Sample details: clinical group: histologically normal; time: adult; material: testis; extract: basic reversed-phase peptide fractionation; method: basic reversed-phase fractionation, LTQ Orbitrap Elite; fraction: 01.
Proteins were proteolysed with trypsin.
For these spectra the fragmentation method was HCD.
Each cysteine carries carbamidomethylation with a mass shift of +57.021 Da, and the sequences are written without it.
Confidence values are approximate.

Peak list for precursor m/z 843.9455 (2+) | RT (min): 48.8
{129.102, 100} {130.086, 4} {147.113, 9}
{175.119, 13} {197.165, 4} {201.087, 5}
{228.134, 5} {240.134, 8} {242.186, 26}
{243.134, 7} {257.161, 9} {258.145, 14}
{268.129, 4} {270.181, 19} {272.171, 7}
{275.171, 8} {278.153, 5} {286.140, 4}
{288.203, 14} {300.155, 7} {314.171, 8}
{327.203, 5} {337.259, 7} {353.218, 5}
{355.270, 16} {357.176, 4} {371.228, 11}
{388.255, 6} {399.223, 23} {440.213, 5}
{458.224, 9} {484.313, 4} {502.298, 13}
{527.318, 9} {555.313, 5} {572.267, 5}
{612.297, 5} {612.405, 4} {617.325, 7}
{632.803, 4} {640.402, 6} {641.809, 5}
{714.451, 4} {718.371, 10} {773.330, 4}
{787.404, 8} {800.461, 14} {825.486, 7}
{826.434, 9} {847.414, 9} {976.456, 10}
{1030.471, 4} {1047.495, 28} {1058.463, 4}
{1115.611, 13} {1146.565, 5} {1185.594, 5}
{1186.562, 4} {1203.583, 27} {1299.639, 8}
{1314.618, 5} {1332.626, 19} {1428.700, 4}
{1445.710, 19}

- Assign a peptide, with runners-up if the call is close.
  IKLEGVAEETDNLQK
Posterior probability: 0.99

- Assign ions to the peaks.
  147.113 → y1
275.171 → y2
388.255 → y3
502.298 → y4
617.325 → y5
718.371 → y6
847.414 → y7
976.456 → y8
1047.495 → y9
1146.565 → y10
1203.583 → y11
1332.626 → y12
1445.710 → y13
787.404 → y14 2+
242.186 → b2
355.270 → b3
484.313 → b4
640.402 → b6
1185.594 → b11
1299.639 → b12
129.102 → y1-H2O
130.086 → y1-NH3
257.161 → y2-H2O
258.145 → y2-NH3
371.228 → y3-NH3
1030.471 → y9-NH3
1186.562 → y11-NH3
1314.618 → y12-H2O
337.259 → b3-H2O
641.809 → b12-NH3 2+
612.405 → a6
201.087 → int. AE
228.134 → int. NL
243.134 → int. LE
268.129 → int. EGV-H2O
286.140 → int. EGV
300.155 → int. LEG
357.176 → int. EGVA
399.223 → int. LEGV

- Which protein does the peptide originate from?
  Laminin subunit alpha-1 (LAMA1, P25391), residues 1617 to 1631.